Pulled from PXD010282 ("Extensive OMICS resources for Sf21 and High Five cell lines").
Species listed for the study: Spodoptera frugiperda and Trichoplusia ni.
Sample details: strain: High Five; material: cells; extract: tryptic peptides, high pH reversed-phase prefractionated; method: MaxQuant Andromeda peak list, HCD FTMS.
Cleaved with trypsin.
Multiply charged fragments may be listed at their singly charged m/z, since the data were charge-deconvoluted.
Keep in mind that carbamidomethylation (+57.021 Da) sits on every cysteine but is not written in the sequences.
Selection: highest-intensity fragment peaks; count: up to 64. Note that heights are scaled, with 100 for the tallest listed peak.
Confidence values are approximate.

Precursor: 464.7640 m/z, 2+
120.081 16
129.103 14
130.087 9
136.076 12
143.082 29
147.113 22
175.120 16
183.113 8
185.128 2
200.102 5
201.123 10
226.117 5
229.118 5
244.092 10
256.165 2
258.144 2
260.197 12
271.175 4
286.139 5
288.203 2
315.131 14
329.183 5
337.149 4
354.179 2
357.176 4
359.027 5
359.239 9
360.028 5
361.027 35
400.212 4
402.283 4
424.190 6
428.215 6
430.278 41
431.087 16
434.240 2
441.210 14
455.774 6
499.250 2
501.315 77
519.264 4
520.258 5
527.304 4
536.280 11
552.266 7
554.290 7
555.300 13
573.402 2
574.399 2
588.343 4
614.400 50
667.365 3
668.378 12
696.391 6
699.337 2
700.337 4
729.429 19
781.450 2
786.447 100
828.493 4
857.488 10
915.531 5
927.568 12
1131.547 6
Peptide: AAGDLAAALR
How sure: 99%
Modified residues: none
Calculated monoisotopic mass: 927.5138 Da
Precursor mass error: -0.4 ppm
Intensity explained: 57%
Bond coverage: 9 of 9
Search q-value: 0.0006
Source protein: Talin-1 isoform X1 (LOC113499982, A0A7E5W6Y1)
Location: 1139-1148
Protein's organism: Trichoplusia ni
Measured neutral mass: 927.513 Da
Annotated peaks: [(175.120, "y_1 +R"), (288.203, "y_2 +L"), (359.239, "y_3 +A"), (430.278, "y_4 +A"), (501.315, "y_5 +A"), (614.400, "y_6 +L"), (729.429, "y_7 +D"), (786.447, "y_8 +G"), (857.488, "y_9 +A"), (143.082, "b_2 +AA"), (200.102, "b_3 +G"), (315.131, "b_4 +D"), (428.215, "b_5 +L"), (499.250, "b_6 +A"), (271.175, "y_2-17"), (185.128, "internal LA"), (201.123, "internal DL-28"), (229.118, "internal DL"), (244.092, "internal AGD"), (256.165, "internal LAA"), (286.139, "internal GDL"), (357.176, "internal AGDL")]